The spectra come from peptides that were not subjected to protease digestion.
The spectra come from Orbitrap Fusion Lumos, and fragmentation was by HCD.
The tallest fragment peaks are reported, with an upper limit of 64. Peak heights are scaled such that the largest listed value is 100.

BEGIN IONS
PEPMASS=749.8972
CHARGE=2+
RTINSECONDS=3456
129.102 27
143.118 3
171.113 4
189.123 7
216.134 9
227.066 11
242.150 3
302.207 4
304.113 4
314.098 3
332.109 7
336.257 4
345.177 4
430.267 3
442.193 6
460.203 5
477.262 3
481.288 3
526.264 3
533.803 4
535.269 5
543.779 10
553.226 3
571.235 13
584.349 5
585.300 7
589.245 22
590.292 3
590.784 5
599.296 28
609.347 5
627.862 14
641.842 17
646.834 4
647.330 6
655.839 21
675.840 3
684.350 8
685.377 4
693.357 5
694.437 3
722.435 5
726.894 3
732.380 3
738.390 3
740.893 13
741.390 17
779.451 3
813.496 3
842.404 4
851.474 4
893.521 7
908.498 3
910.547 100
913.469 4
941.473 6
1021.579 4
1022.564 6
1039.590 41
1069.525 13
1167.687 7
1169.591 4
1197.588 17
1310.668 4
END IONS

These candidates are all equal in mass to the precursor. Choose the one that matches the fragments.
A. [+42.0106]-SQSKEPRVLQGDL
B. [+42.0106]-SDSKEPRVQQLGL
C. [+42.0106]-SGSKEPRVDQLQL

B ([+42.0106]-SDSKEPRVQQLGL). Count the b and y ions that match: 2 for A, 22 for B and 2 for C.

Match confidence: firm
Peak identities: y2-H2O = 171.11 | y2 = 189.12 | internal SK = 216.13 | b2-H2O = 227.07 | internal QL = 242.15 | y3 = 302.21 | a3 = 304.11 | b3-H2O = 314.10 | b3 = 332.11 | internal SKE = 345.18 | y4 = 430.27 | b4-H2O = 442.19 | b4 = 460.20 | internal PRVQ = 481.29 | b9-H2O++ = 526.26 | b9++ = 535.27 | b5-H2O = 571.24 | y10++ = 584.35 | b5 = 589.25 | b10-H2O++ = 590.29 | b10-NH3++ = 590.78 | b10++ = 599.30 | internal PRVQQ = 609.35 | y11++ = 627.86 | b11-H2O++ = 646.83 | b11-NH3++ = 647.33 | b11++ = 655.84 | b12-NH3++ = 675.84 | b12++ = 684.35 | y12++ = 685.38 | internal PRVQQL = 722.44 | precursor-H2O++ = 740.89 | precursor-NH3++ = 741.39 | y7 = 813.50 | b7 = 842.40 | y8-NH3 = 893.52 | y8 = 910.55 | a8 = 913.47 | b8 = 941.47 | y9-H2O = 1021.58 | y9-NH3 = 1022.56 | y9 = 1039.59 | b9 = 1069.53 | y10 = 1167.69 | a10 = 1169.59 | b10 = 1197.59 | b11 = 1310.67